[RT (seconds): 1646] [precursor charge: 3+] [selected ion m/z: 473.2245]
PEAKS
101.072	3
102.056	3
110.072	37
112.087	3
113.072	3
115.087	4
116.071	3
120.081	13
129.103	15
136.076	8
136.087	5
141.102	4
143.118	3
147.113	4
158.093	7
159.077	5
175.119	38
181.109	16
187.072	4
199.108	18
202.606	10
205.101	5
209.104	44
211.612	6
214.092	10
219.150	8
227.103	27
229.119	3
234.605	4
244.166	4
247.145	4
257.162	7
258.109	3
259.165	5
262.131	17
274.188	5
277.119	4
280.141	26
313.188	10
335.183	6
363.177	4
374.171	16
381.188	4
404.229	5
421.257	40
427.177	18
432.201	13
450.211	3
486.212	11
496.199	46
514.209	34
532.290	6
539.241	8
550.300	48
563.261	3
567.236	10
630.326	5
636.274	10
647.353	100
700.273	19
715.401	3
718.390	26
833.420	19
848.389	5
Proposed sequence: HAAM[+15.9949]SADAPEFVR (confidence 99%)
Matched intensity: 84%
Bonds covered: 11 of 12
Marked peaks: 175.119 = y1, 274.188 = y2, 421.257 = y3, 550.300 = y4, 647.353 = y5, 718.390 = y6, 833.420 = y7, 209.104 = b2, 280.141 = b3, 427.177 = b4, 214.092 = b4^2, 514.209 = b5, 700.273 = b7, 158.093 = y1-NH3, 257.162 = y2-NH3, 404.229 = y3-NH3, 532.290 = y4-H2O, 630.326 = y5-NH3, 262.131 = b3-H2O, 363.177 = b4-CH4SO, 450.211 = b5-CH4SO, 496.199 = b5-H2O, 567.236 = b6-H2O, 636.274 = b7-CH4SO, 181.109 = a2, 486.212 = a5, 159.077 = internal SA, 187.072 = internal AD, 199.108 = internal PE-CO, 219.150 = internal FV-CO, 227.103 = internal PE, 247.145 = internal FV, 258.109 = internal ADA, 277.119 = internal EF, 374.171 = internal PEF, 102.056 = immonium E, 110.072 = immonium H, 112.087 = immonium R-NH3, 120.081 = immonium F

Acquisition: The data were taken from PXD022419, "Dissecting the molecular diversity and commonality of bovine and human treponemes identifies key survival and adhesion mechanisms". Sample conditions: material: cell pellet. The peptides result from digestion with trypsin. Acquisition was done on Q Exactive.